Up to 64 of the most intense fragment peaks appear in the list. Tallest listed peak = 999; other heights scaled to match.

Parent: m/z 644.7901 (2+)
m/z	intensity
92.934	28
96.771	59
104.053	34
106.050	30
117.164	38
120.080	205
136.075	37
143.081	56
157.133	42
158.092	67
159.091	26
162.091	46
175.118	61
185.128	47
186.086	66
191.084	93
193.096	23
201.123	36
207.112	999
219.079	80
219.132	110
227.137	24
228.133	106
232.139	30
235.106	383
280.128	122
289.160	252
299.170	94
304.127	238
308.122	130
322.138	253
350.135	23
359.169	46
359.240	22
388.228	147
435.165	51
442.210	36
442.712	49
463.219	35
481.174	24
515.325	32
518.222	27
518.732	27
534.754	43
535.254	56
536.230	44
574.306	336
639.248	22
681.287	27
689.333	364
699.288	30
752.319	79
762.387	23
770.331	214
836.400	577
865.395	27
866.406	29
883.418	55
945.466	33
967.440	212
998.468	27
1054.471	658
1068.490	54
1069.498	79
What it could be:
1. SFSMFDWVGGR (99%)
Calculated monoisotopic mass: 1287.5706 Da | Precursor mass error: -3.9 ppm | Share of listed intensity explained: 70% | Bond coverage: 9 of 10 | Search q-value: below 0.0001
Annotation:
mz,ion
175.118,y(1)
232.139,y(2)
289.160,y(3)
388.228,y(4)
574.306,y(5)
689.333,y(6)
836.400,y(7)
967.440,y(8)
1054.471,y(9)
235.106,b(2)
322.138,b(3)
158.092,y(1)-NH3
518.732,y(9)-H2O^2+
304.127,b(3)-H2O
435.165,b(4)-H2O
207.112,a(2)
191.084,internal-SM-CO
219.079,internal-SM
481.174,internal-SMFD
104.053,M immonium
120.080,F immonium
159.091,W immonium

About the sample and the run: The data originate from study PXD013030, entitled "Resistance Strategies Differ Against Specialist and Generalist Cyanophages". The peptides result from digestion with trypsin. Instrument used: Q Exactive. Fragmentation used: HCD.